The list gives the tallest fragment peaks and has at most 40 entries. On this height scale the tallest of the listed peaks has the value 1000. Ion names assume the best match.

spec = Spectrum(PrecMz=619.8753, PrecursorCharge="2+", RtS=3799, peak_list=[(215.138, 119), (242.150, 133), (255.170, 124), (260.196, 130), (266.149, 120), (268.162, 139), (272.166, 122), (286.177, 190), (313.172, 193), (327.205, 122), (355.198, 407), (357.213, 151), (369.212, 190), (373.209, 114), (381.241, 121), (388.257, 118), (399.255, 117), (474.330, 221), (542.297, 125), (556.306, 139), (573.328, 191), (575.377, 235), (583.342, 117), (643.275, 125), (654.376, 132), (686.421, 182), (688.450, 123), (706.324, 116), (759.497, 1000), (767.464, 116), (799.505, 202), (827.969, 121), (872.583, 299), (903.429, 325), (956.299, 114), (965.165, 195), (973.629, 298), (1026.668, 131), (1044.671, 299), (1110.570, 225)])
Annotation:
260.20: y2
556.31: y5-NH3
573.33: y5
686.42: y6
799.51: y7
Interpretation: [Acetyl]-IGVQIIQNALK
Probability: 30%
Measured neutral mass: 1237.736 Da

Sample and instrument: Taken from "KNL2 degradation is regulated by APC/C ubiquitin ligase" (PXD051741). This one is from Arabidopsis thaliana. Conditions of this sample: extract: IgG bead affinity purification, in-gel tryptic digest. The digestion used trypsin. MS instrument: maXis.